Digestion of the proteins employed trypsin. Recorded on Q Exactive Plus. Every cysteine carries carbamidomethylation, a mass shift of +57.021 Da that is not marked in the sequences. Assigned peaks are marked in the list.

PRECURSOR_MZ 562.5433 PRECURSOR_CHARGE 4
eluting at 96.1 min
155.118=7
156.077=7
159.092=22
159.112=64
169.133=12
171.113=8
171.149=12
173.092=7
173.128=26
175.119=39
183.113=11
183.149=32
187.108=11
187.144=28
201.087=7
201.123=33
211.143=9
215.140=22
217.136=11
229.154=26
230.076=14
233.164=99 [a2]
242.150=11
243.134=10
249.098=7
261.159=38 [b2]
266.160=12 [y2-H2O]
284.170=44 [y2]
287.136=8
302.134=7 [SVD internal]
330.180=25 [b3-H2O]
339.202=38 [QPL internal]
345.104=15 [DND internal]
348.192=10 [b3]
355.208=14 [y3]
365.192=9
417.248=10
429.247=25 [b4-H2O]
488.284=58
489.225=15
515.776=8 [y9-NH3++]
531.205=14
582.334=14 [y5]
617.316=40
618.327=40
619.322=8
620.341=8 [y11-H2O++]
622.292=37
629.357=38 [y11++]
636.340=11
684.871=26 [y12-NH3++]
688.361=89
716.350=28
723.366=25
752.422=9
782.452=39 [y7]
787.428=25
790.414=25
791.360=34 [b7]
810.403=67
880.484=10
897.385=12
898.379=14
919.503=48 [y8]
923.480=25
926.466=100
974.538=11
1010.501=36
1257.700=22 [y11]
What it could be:
  FISVDNDAQPLQHSLNIAHK: 90%
Modifications: none; Molecular formula: C99H155N29O31; Monoisotopic mass: 2246.1444 Da; Precursor mass error: -0.1 ppm; Backbone bonds with an ion: 9 of 19; From protein: Erythrocyte membrane antigen 1 (PBANKA_1000600, A0A509AKD8); Location: 136-155; Organism: Plasmodium berghei; Observed mass: 2246.144 Da; Residues the ladder does not order: F1-I2, V4-D7, A8-Q9, P10-Q12, S14-L15, N16-I17, H19-K20